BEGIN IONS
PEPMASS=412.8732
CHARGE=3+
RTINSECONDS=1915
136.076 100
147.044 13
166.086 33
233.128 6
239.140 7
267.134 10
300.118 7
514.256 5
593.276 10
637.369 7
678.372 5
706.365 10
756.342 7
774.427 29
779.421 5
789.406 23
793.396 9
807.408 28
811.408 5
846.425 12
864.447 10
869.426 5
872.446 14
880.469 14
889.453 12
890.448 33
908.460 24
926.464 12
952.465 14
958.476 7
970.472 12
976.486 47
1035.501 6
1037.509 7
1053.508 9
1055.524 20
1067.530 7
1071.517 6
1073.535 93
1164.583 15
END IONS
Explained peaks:
* 136.08 = imm(Y)
* 166.09 = y1
* 233.13 = a2
* 267.13 = y2
* 300.12 = PSD internal
* 593.28 = PSDHR internal
* 637.37 = y5
* 706.37 = PSDHRI internal
* 756.34 = b6
* 774.43 = y6
* 869.43 = b7
* 889.45 = y7
* 952.47 = b8-H2O
* 958.48 = y8-H2O
* 970.47 = b8
* 976.49 = y8
* 1053.51 = b9-H2O
* 1055.52 = y9-H2O
* 1071.52 = b9
* 1073.54 = y9
Peptide: YPSDHRITTF
Conf.: secure
PTMs: none
Error: +3.5 ppm
Taxon: Homo sapiens
Measured neutral mass: 1235.598 Da
Residues the ladder does not order: none

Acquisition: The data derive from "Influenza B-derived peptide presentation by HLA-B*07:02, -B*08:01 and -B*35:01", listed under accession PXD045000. Sample from Homo sapiens. Experimental condition: strain: C1R.B*07:02; material: B-lymphoblastoid cells; genotype: transfected with HLA-B*07:02; treatment: uninfected; extract: HLA class I peptides immunopurified with W6/32 antibody; fraction: pool 5. Protease digestion: not performed. Acquisition instrument: Q Exactive.